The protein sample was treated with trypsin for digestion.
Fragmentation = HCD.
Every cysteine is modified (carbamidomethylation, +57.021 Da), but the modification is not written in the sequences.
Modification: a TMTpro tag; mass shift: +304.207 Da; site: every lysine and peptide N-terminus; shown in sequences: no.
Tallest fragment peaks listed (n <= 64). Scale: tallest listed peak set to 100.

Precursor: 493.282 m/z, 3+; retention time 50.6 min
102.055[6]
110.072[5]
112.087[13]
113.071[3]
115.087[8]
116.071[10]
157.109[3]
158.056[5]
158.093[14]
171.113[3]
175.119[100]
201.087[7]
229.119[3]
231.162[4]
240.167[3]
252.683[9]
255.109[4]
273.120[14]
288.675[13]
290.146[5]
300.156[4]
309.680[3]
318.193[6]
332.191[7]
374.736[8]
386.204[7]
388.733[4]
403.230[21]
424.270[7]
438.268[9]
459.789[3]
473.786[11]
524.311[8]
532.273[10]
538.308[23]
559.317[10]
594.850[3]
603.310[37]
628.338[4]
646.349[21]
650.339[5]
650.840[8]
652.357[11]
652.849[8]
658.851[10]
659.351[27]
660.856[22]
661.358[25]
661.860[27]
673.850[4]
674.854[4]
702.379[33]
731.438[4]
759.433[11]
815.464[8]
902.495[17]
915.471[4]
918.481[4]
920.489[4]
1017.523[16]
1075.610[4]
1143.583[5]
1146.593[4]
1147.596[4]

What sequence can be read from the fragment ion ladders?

For the precursor at m/z 493.282 in charge state 3+, the neutral mass is 1476.824 Da.

y series, read from the C-terminus, starting from water plus a proton (19.018):
y1 175.119: +156.101 = R
y2 290.146: +115.027 = D
y3 403.230: +113.084 = L/I
y4 532.273: +129.043 = E
y5 603.310: +71.037 = A
y6 702.379: +99.069 = V
y7 815.464: +113.085 = L/I
y8 902.495: +87.031 = S
y9 1017.523: +115.028 = D
MH+ - last y ion: 460.31 = R with the terminal +304.21

Record: peptide RDSIVAELDR, matched; mass 1476.822 Da, calculated. The masses do not tell L from I, so that choice is not read from the ladders.

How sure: near certain
What each peak is: y1 175.119; y5 603.310; y6 702.379; b7^2+ 538.308; b3-17 646.349; y3 403.230; y8 902.495; y9 1017.523; y1-17 158.093; y2-17 273.120; b2^2+ 288.675; R-17 immonium 112.087; b6^2+ 473.786; b4-17 759.433; b9^2+ 652.357; b2-17 559.317; y4 532.273; b5^2+ 438.268; y7 815.464; int. AE 201.087; y3-17 386.204; b3^2+ 332.191; E immonium 102.055; y2 290.146; b7 1075.610; b1^2+ 231.162; b4^2+ 388.733; int. VAE 300.156; int. VA 171.113; y1-18 157.109; b8^2+ 594.850; int. LD 229.119